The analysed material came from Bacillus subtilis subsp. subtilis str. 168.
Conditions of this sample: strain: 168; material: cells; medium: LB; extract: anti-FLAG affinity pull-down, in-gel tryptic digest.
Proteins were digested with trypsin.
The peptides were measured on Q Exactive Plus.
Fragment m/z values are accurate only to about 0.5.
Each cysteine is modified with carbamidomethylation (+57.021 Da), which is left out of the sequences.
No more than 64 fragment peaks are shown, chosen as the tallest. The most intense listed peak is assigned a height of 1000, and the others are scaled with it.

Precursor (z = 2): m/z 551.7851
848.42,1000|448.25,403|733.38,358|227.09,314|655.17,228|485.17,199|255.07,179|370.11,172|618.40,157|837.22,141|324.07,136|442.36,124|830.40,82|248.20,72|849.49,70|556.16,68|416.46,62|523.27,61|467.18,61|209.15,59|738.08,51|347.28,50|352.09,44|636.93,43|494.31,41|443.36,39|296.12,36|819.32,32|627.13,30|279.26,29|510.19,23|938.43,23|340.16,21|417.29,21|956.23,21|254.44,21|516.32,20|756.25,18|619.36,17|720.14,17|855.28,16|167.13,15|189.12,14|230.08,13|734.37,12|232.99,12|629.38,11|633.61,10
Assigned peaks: y2 (248.20); y3 (347.28); y4 (448.25); y6 (618.40); y7 (733.38); y8 (848.42); b2 (255.07); b3 (370.11); b4 (485.17); b5 (556.16); b6 (655.17); y8-H2O (830.40); b3-H2O (352.09); b4-H2O (467.18); b9-H2O (938.43); a2 (227.09); y6 iso1 (619.36); y7 iso1 (734.37); y8 iso1 (849.49)
Proposed sequence: (+26)-DLDDAVTVTK - 0.60